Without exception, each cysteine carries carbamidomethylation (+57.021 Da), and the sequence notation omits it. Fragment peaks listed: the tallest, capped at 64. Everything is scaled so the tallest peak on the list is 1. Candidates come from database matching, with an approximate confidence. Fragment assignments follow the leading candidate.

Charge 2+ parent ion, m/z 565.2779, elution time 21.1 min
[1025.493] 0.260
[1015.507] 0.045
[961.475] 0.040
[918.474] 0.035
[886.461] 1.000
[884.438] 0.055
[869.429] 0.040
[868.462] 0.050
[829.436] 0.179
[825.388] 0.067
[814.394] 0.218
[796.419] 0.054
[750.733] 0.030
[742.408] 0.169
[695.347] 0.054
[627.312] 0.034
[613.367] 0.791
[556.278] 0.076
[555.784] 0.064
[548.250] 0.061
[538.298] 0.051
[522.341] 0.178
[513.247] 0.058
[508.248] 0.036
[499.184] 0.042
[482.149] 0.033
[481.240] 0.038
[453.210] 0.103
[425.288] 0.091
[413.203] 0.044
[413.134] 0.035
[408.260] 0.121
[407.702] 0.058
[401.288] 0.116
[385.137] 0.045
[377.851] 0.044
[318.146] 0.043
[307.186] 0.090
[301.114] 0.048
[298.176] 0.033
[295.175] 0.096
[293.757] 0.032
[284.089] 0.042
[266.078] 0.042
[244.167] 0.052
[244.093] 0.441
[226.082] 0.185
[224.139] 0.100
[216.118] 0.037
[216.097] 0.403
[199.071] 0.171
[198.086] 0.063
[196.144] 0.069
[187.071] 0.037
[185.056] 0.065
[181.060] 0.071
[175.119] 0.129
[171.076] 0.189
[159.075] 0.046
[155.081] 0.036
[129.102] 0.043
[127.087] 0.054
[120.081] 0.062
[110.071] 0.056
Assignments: 175.119: y1 | 401.288: y3 | 613.367: y5 | 307.186: y5^2 | 742.408: y6 | 829.436: y7 | 886.461: y8 | 1015.507: y9 | 244.093: b2 | 301.114: b3 | 869.429: y8-NH3 | 226.082: b2-H2O | 284.089: b3-NH3 | 499.184: b5-H2O | 216.097: a2 | 556.278: parent-H2O^2 | 159.075: internal EG-CO | 187.071: internal EG
Peptide: NEGSEPDLIR
Match probability: 0.99
Modified residues: none
Monoisotopic mass: 1128.5411 Da
Precursor mass error: +0.1 ppm
Cleavages seen: 7 of 9
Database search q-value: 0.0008
Protein's organism: Rattus norvegicus
Observed mass: 1128.541 Da
Residues the ladder does not order: P6-D7

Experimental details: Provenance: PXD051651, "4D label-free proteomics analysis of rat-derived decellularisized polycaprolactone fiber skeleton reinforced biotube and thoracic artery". Organism(s): Rattus norvegicus. Experimental condition: material: decellularized polycaprolactone fiber reinforced biotube. Proteolytic enzyme: trypsin. Mass spectrometer Orbitrap Fusion, fragmentation HCD.